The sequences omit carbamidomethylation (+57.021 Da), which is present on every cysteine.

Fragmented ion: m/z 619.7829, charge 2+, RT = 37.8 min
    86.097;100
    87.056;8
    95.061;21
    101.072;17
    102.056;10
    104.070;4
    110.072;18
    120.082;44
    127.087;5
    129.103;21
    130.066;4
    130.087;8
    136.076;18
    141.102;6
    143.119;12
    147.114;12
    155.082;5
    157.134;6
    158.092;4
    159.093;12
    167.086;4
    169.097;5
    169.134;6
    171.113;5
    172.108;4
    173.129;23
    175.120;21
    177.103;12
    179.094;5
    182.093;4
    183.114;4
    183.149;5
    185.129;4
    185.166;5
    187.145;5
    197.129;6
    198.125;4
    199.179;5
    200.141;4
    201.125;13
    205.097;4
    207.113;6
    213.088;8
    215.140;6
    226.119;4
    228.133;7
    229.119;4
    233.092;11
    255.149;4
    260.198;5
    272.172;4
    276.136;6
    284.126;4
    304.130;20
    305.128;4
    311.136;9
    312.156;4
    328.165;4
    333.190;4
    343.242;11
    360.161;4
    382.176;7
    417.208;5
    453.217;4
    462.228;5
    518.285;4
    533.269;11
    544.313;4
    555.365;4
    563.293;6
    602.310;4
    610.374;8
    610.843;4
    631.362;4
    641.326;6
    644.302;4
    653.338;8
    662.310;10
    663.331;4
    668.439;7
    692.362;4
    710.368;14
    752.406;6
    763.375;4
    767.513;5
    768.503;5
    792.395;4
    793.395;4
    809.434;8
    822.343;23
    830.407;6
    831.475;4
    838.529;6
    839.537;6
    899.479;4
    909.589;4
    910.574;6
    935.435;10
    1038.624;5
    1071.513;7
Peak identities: y1 +R = 175.12, y3 +TG = 333.19, y4 +E = 462.23, y5 +A = 533.27, y6 +E = 662.31, y7 +C = 822.34, y8 +L = 935.44, b2 +(fo)-FG = 233.09, b3 +A = 304.13, b4 +L = 417.21, y1-NH3 = 158.09, y6-H2O = 644.30, a2 = 205.10, a3 = 276.14, imm. L/I = 86.10, imm. E = 102.06, imm. F = 120.08
Sequence: (fo)-FGALCEAETGR
Confidence: 0.85
Chemical formula: C51H79N15O19S
Monoisotopic mass: 1237.5397 Da
Precursor error: +9.3 ppm
Intensity explained: 34%
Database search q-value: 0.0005
Protein's organism: Homo sapiens

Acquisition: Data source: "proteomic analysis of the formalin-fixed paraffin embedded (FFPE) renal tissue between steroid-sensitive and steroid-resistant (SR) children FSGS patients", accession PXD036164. This sample is of Homo sapiens origin. Pediatric focal segmental glomerulosclerosis patients were compared by steroid response to find proteins and pathways linked to steroid resistance. Formalin-fixed paraffin-embedded renal biopsies from steroid-sensitive and steroid-resistant patients were profiled by label-free LC-MS/MS proteomics. The sample: material: kidney biopsy, formalin-fixed paraffin-embedded; clinical group: focal segmental glomerulosclerosis (children). The peptides result from digestion with trypsin. Measured on Q Exactive HF (HCD).